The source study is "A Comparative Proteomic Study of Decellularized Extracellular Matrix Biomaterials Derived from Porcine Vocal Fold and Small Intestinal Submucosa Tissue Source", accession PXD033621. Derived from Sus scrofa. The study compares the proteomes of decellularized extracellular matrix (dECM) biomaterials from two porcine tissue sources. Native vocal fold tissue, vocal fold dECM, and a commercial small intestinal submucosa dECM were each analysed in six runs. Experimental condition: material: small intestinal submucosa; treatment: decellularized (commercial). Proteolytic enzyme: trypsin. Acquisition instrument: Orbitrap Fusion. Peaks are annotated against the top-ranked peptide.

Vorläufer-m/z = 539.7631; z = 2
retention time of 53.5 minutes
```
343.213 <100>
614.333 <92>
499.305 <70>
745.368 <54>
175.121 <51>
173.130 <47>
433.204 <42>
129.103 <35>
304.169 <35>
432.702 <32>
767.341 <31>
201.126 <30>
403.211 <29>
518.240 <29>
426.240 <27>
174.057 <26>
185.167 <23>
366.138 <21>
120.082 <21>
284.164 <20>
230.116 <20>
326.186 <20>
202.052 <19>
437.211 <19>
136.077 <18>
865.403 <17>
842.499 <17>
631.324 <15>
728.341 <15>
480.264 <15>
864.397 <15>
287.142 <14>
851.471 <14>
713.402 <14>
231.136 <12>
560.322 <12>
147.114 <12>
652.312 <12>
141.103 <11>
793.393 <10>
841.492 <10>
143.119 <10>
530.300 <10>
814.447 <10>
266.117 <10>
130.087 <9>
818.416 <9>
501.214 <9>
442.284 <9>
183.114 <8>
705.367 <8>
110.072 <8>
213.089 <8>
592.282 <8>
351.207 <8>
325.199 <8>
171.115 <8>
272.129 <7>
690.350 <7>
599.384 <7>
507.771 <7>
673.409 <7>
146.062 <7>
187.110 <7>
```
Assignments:
ion	m/z
y1 +R	175.121
y3 +PA	343.213
y4 +V	442.284
y5 +G	499.305
y6 +D	614.333
y7 +V	713.402
y8 +T	814.447
b3 +IC[Trioxidation]T	366.138
y3-NH3	326.186
internal VDG	272.129
Likeliest peptide: IC[Trioxidation]TVDGVPAR
Confidence: 0.90
Mods: trioxidation on C2
Molecular formula: C43H75N13O17S
Calculated monoisotopic mass: 1077.5125 Da
Mass error: -0.8 ppm
Intensity explained: 30%
Backbone bonds with an ion: 7 of 9
Observed mass: 1077.512 Da